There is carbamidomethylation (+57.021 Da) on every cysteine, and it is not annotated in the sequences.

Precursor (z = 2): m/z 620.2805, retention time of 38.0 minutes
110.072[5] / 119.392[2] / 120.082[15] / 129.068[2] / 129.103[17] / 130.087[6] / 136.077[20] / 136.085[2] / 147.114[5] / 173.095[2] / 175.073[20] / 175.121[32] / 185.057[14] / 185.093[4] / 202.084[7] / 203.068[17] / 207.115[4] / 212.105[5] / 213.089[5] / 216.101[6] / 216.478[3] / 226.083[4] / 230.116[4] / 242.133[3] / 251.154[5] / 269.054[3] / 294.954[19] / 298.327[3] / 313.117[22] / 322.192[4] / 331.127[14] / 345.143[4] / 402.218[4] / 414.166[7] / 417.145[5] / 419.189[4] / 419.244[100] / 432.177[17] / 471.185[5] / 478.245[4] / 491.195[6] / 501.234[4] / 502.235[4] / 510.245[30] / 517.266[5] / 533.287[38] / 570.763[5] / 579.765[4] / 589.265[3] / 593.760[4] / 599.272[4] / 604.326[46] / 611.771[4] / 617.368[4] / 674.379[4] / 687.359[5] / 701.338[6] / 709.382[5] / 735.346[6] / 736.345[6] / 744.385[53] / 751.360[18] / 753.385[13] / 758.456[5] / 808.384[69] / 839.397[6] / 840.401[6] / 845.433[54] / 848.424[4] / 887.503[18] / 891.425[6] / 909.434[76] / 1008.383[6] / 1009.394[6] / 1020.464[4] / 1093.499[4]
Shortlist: {"DSQTGM[+15.9949]ANPFR": 0.99}
PTMs: oxidation on M6; Taxon: Homo sapiens; Residues the ladder does not order: D1-S2
Explained peaks: 120.082 is immonium F, 175.073 is a2, 175.121 is y1, 185.057 is b2-H2O, 203.068 is b2, 212.105 is int. NP, 216.101 is int. SQ, 230.116 is int. QT, 313.117 is b3-H2O, 322.192 is y2, 331.127 is b3, 402.218 is y3-NH3, 414.166 is b4-H2O, 419.244 is y3, 432.177 is b4, 471.185 is b5-H2O, 510.245 is y9-H2O^2, 533.287 is y4, 604.326 is y5, 611.771 is precursor-NH3^2, 687.359 is y6-CH4SO, 744.385 is y7-CH4SO, 751.360 is y6, 808.384 is y7, 845.433 is y8-CH4SO, 891.425 is y8-H2O, 909.434 is y8, 1020.464 is y9-NH3

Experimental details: The sample was prepared from Homo sapiens. Digestion: trypsin. Fragmentation | HCD.